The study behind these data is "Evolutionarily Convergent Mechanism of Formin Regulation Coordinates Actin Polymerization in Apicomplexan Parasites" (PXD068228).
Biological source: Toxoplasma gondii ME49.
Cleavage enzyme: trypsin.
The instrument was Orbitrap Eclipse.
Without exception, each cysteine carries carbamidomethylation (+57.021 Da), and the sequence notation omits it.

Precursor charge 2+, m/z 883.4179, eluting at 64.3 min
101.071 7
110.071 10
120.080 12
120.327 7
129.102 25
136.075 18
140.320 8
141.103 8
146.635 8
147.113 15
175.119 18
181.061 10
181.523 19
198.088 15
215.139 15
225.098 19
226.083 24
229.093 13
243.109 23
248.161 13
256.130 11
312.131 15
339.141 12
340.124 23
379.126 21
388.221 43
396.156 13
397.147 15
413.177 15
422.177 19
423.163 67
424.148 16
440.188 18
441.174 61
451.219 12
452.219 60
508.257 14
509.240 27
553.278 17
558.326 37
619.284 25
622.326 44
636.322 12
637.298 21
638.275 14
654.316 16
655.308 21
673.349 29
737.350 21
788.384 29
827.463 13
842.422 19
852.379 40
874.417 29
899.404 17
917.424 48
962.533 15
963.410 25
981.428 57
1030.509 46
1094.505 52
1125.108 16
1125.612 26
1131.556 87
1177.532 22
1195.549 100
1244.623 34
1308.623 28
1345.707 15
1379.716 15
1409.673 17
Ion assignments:
101.071 → a1
129.102 → y1-H2O
147.113 → y1
215.139 → internal-TL
225.098 → b2-H2O
226.083 → b2-NH3
229.093 → internal-NN
243.109 → b2
248.161 → y2
339.141 → b3-H2O
340.124 → b3-NH3
388.221 → y4-CH4SO
440.188 → b4-H2O
441.174 → b4-NH3
452.219 → y4
553.278 → b5-H2O
558.326 → y6-CH4SO
622.326 → y6
654.316 → b6-H2O
655.308 → b6-NH3
673.349 → y7-CH4SO
737.350 → y7
788.384 → y8-CH4SO
852.379 → y8
874.417 → prec-H2O 2+
917.424 → y9-CH4SO
963.410 → y9-H2O
981.428 → y9
1030.509 → y10-CH4SO
1094.505 → y10
1131.556 → y11-CH4SO
1177.532 → y11-H2O
1195.549 → y11
1308.623 → y12
1409.673 → y13
Leading candidate: QNNTLTIEDDGIGM[+15.9949]TK (confidence 0.99)
Chemical formula: C71H120N20O30S | Monoisotopic mass: 1764.8200 Da | Organism: Toxoplasma gondii | Observed mass: 1764.821 Da | Residues the ladder does not order: Q1-N2, G11-I12, G13-M14